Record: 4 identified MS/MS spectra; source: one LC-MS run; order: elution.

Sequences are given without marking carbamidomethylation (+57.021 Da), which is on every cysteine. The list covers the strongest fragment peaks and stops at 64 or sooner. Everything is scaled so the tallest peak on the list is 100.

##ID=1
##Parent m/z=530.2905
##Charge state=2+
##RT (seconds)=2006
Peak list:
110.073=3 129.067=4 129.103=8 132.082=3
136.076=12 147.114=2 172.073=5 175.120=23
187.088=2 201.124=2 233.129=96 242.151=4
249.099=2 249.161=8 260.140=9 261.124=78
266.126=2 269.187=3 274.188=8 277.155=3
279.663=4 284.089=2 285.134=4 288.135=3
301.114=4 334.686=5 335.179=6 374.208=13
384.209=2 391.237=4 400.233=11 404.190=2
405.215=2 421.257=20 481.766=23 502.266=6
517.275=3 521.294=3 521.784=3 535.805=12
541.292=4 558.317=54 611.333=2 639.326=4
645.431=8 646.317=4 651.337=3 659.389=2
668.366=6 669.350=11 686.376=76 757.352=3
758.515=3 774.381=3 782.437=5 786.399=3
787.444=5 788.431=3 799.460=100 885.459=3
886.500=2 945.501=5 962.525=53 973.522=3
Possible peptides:
1. PYIQHFVR (99%)
Elemental formula: C51H74N14O11; Mass error: +0.3 ppm; Protein's organism: Homo sapiens
Ion assignments:
- y1, 175.120
- y2, 274.188
- y3, 421.257
- y4, 558.317
- y4++, 279.663
- y5, 686.376
- y6, 799.460
- y6++, 400.233
- y7, 962.525
- y7++, 481.766
- b2, 261.124
- b3, 374.208
- b4, 502.266
- b5, 639.326
- b6, 786.399
- b7, 885.459
- y4-NH3, 541.292
- y5-NH3, 669.350
- y5-NH3++, 335.179
- y6-NH3, 782.437
- y7-NH3, 945.501
- a2, 233.129
- a5, 611.333
- prec-NH3++, 521.784
- int. IQ, 242.151
- int. YI-CO, 249.161
- int. QH, 266.126
- int. YI, 277.155
- int. HF, 285.134
- int. YIQ, 405.215
- imm H, 110.073
- imm Y, 136.076

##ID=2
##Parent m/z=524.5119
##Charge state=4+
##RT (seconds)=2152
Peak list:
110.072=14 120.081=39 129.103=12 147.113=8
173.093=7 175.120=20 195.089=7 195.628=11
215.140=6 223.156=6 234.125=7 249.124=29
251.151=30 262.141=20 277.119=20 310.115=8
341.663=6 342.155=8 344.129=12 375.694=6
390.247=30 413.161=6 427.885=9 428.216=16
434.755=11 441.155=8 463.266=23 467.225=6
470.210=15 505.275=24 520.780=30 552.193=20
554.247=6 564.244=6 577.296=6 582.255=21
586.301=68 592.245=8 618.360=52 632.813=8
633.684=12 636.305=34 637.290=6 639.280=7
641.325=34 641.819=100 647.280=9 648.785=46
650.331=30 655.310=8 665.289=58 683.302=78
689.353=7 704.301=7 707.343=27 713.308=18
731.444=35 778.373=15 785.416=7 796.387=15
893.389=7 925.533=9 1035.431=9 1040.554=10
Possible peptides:
1. LHSEDTLQMDGHILDSKR (99%)
Elemental formula: C87H143N27O31S; Mass error: +1.0 ppm; Protein's organism: Homo sapiens
Ion assignments:
- y1, 175.120
- y3, 390.247
- y3++, 195.628
- y4, 505.275
- y5, 618.360
- y6, 731.444
- y7++, 434.755
- y8, 925.533
- y8++, 463.266
- y9, 1040.554
- y9++, 520.780
- y10++, 586.301
- y11++, 650.331
- b2, 251.151
- b4, 467.225
- b5, 582.255
- b6, 683.302
- b6++, 342.155
- b7, 796.387
- y10-H2O++, 577.296
- y11-H2O++, 641.325
- y11-NH3++, 641.819
- b5-H2O, 564.244
- b6-H2O, 665.289
- b7-H2O, 778.373
- a2, 223.156
- a6, 655.310
- int. GH, 195.089
- int. TL, 215.140
- int. DGH, 310.115
- int. MDGH, 441.155
- imm H, 110.072

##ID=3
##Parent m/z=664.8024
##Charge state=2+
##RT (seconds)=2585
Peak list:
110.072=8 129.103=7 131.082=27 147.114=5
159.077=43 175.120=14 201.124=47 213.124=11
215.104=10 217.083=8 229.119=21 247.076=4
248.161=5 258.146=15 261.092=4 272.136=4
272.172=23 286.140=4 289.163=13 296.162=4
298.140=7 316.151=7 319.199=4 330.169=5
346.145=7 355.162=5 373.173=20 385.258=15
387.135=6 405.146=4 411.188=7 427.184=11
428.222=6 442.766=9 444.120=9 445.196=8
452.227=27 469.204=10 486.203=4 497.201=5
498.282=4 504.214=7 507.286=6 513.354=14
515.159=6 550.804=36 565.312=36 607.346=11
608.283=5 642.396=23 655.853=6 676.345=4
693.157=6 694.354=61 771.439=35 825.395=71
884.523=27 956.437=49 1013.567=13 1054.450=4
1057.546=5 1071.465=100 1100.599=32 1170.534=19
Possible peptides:
1. SAVDMMELYNR (99%)
Elemental formula: C55H89N15O19S2; Mass error: +0.1 ppm; Protein's organism: Homo sapiens
Ion assignments:
- y1, 175.120
- y2, 289.163
- y3, 452.227
- y4, 565.312
- y5, 694.354
- y6, 825.395
- y7, 956.437
- y8, 1071.465
- y9, 1170.534
- b2, 159.077
- b3, 258.146
- b4, 373.173
- b5, 504.214
- y2-NH3, 272.136
- y5-H2O, 676.345
- b4-H2O, 355.162
- b5-H2O, 486.203
- a2, 131.082
- int. VD, 215.104
- int. DM, 247.076
- int. ME, 261.092
- int. AVD, 286.140
- int. VDM, 346.145

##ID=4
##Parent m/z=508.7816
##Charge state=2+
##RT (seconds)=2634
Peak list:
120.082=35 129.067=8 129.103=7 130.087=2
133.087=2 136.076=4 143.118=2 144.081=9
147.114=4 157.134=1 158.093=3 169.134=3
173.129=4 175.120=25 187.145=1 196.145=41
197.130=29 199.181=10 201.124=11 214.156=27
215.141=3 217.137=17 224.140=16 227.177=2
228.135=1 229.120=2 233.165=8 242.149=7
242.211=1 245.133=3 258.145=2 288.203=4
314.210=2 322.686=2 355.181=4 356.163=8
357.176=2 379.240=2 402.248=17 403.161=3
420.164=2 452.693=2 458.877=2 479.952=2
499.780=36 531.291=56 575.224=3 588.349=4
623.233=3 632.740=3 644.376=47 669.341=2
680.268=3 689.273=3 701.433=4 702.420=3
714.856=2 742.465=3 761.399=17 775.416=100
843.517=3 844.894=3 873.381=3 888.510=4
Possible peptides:
1. QIMIENLR (99%)
Elemental formula: C43H77N13O13S; Mass error: +0.2 ppm; Protein's organism: Homo sapiens
Ion assignments:
- y1, 175.120
- y2, 288.203
- y3, 402.248
- y4, 531.291
- y5, 644.376
- y6, 775.416
- y7, 888.510
- b2, 242.149
- y1-NH3, 158.093
- b2-H2O, 224.140
- b3-H2O, 355.181
- b3-NH3, 356.163
- a2, 214.156
- prec-H2O++, 499.780
- int. IM-CO, 217.137
- int. NL, 228.135
- int. IM, 245.133
- int. IEN, 357.176

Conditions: The specimen is from Homo sapiens. The fragmentation method was HCD.